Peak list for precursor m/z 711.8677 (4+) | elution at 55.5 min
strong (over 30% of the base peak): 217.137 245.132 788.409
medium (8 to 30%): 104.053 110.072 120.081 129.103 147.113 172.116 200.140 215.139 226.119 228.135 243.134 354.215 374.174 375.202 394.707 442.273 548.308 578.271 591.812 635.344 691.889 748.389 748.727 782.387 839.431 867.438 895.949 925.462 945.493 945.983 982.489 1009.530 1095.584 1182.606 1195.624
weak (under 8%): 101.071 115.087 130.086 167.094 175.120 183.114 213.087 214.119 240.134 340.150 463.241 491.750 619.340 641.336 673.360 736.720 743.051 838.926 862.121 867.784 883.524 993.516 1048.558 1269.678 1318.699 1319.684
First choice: MLEIDPQKVNIN(-nh3)GGAVSLGHPIGMSGAR - 70%; alternatively other - 30%
Measured neutral mass: 2843.442 Da
Assigned peaks:
  217.137 a2
  788.409 y8
  245.132 b2
  110.072 imm. H
  748.727 y23(3+) isotope
  374.174 b3
  982.489 y10
  226.119 internal PQ
  200.140 internal NI-CO
  895.949 y19(2+)
  104.053 imm. M
  945.493 y20(2+)
  1182.606 y12
  354.215 internal PQK
  782.387 b15(2+)
  578.271 y6
  925.462 y9
  215.139 internal LE-CO
  748.389 y23(3+)
  591.812 y12(2+)
  1095.584 y11
  228.135 internal NI
  394.707 y8(2+)
  1009.530 y21(2+)
  243.134 internal LE
  867.438 y26(3+)
  175.120 y1
  463.241 y9(2+)
  101.071 imm. Q
  641.336 b11(2+)
  673.360 y21(3+)
  491.750 y10(2+)
  838.926 y18(2+)
  213.087 internal DP
  214.119 internal VN

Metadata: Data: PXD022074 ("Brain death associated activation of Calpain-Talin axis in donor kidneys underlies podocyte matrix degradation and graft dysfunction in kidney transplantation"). The origin of the sample is Homo sapiens. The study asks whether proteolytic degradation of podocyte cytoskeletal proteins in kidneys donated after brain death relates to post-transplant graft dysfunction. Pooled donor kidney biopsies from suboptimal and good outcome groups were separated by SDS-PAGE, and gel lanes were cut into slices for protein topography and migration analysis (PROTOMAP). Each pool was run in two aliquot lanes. Sample conditions: run type: fraction series; material: kidney cortex biopsy, pooled; fraction: gel slice 15. The digesting enzyme was trypsin. MS used: Q Exactive HF.